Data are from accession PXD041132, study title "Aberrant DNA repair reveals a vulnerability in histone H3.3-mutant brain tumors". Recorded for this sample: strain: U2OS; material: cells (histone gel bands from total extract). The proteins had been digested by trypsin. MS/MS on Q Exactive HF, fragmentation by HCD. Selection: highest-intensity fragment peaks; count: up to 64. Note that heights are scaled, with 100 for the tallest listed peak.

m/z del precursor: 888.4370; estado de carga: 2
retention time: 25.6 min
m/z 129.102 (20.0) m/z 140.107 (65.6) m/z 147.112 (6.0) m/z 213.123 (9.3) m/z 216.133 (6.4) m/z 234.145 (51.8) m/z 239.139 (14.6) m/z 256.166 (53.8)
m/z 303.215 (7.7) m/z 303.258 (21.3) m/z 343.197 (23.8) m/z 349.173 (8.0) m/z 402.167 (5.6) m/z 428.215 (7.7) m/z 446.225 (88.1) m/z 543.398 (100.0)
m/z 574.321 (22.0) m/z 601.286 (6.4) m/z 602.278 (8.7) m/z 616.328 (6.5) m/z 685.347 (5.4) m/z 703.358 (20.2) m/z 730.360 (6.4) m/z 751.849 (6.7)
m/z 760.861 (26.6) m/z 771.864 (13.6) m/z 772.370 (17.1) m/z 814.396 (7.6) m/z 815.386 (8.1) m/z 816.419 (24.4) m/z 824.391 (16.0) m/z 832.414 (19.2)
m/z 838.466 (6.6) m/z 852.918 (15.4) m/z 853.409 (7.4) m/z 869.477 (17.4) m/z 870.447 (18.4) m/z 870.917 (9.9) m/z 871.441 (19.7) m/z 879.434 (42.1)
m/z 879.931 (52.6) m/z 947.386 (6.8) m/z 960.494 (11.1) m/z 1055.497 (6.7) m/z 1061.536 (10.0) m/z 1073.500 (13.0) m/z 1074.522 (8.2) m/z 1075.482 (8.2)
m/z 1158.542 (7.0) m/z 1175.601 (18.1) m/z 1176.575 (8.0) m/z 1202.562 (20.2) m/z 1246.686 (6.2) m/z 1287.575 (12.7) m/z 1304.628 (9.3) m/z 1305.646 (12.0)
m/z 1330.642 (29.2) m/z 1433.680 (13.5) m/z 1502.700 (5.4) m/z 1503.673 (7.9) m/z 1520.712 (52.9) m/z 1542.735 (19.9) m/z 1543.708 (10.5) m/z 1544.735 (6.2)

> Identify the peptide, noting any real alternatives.
1. AK(prop)SEENTKEEKPDSK, fairly high, 90%

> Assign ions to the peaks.
129.102: y(1)-H2O
147.112: y(1)
216.133: y(2)-H2O
234.145: y(2)
239.139: b(2)-NH3
256.166: b(2)
343.197: b(3)
349.173: y(3)
428.215: y(4)-H2O
446.225: y(4)
574.321: y(5)
601.286: b(5)
685.347: y(6)-H2O
703.358: y(6)
751.849: y(13)-H2O(2+)
760.861: y(13)(2+)
771.864: b(13)(2+)
772.370: b(13)(2+) iso1
814.396: y(7)-H2O
815.386: b(14)(2+)
832.414: y(7)
852.918: y(14)(2+)
879.434: precursor-H2O(2+)
879.931: precursor-NH3(2+)
960.494: y(8)
1055.497: b(9)-H2O
1061.536: y(9)
1073.500: b(9)
1158.542: y(10)-NH3
1175.601: y(10)
1202.562: b(10)
1304.628: y(11)
1330.642: b(11)
1433.680: y(12)
1502.700: y(13)-H2O
1503.673: y(13)-NH3
1520.712: y(13)
1542.735: b(13)